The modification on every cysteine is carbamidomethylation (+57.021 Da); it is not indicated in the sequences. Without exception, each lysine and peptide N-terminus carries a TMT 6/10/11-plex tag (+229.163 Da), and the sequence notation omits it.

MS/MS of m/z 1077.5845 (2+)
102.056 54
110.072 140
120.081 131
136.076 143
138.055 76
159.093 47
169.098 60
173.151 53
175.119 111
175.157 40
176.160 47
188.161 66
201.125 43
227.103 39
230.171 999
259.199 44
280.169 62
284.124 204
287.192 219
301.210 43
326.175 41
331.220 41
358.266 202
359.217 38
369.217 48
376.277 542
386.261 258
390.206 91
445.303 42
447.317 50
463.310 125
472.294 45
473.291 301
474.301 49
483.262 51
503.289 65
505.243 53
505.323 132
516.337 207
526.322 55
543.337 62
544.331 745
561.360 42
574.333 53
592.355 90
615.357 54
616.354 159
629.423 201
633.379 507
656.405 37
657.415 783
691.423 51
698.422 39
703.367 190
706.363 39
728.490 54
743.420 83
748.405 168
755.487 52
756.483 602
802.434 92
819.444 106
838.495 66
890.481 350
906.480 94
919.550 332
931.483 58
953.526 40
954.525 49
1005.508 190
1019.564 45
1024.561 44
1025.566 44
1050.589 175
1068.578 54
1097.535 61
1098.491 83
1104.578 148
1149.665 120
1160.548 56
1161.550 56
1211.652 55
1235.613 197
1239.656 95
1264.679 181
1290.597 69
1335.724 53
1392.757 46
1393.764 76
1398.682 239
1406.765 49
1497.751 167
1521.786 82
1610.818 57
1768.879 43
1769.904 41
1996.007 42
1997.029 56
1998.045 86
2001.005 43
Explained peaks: 376.277: y1 +K | 505.323: y2 +E | 633.379: y3 +Q | 748.405: y4 +D | 819.444: y5 +A | 890.481: y6 +A | 1005.508: y7 +D | 1104.578: y8 +V | 1235.613: y9 +M | 1398.682: y10 +Y | 1497.751: y11 +V | 287.192: b1 +G | 386.261: b2 +V | 473.291: b3 +S | 544.331: b4 +A | 657.415: b5 +I | 756.483: b6 +V | 919.550: b7 +Y | 1050.589: b8 +M | 1149.665: b9 +V | 1264.679: b10 +D | 1335.724: b11 +A | 1406.765: b12 +A | 1521.786: b13 +D | 616.354: y3-NH3 | 526.322: b4-H2O | 259.199: a1 | 358.266: a2 | 445.303: a3 | 516.337: a4 | 629.423: a5 | 728.490: a6 | 1068.578: precursor-H2O^2 | 102.056: Imm-E | 136.076: Imm-Y | 230.171: cleaved tag
Possible peptides:
#1 GVSAIVYMVDAADQEK, probability 99%
Elemental formula: C89[13C]8H158N20[15N]2O30S
Monoisotopic mass: 2153.1444 Da
Share of listed intensity explained: 68%
Bonds covered: 15 of 15
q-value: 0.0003
Observed mass: 2153.154 Da
Order not shown by the fragments: none

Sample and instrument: Species: Homo sapiens. Recorded for this sample: run type: fraction series; material: synovial tissue; mixed groups: rheumatoid arthritis pools and osteoarthritis pools; extract: high pH reversed-phase peptide fraction. The protein sample was treated with trypsin for digestion. For these measurements the instrument was Q Exactive and fragmentation was done by HCD.